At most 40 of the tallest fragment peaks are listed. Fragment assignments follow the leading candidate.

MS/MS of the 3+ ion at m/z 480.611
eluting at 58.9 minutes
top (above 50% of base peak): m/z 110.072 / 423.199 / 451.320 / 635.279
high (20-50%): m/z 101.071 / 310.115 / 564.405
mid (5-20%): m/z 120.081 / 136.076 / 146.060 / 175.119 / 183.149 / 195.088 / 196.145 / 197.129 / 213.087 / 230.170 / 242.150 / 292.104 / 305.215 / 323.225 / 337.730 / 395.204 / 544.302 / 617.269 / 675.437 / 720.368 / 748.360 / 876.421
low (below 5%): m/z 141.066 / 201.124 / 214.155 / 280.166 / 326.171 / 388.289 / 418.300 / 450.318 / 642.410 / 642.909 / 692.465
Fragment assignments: y1 +K[+304.2071] (451.320), y2 +I (564.405), y3 +Q (692.465), b2 +HG (195.088), b3 +D (310.115), b4 +L (423.199), b6 +PD (635.279), b7 +I (748.360), b8 +Q (876.421), y3-NH3 (675.437), b3-H2O (292.104), b6-H2O (617.269), a4 (395.204), a7 (720.368), int. PD (213.087), int. IQ-CO (214.155), int. IQ (242.150), int. DLP (326.171), Q immonium (101.071), H immonium (110.072), tag ion (305.215)
Shortlist:
  HGDLPDIQIK[+304.2071] (confident, 99%)
Elemental formula: C58[13C]7H107N15[15N]2O19
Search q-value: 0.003
Source protein: DNA-dependent protein kinase catalytic subunit (PRKDC, P78527)
Organism: Homo sapiens
Precursor neutral mass: 1438.811 Da
Order not shown by the fragments: H1-G2, P5-D6

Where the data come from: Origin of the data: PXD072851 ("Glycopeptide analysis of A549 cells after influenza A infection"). Conditions of this sample: organism: Homo sapiens; influenza A virus; strain: A549; material: cells; fraction: F13. The enzyme used for digestion was trypsin. The technique used to fragment the peptides was HCD.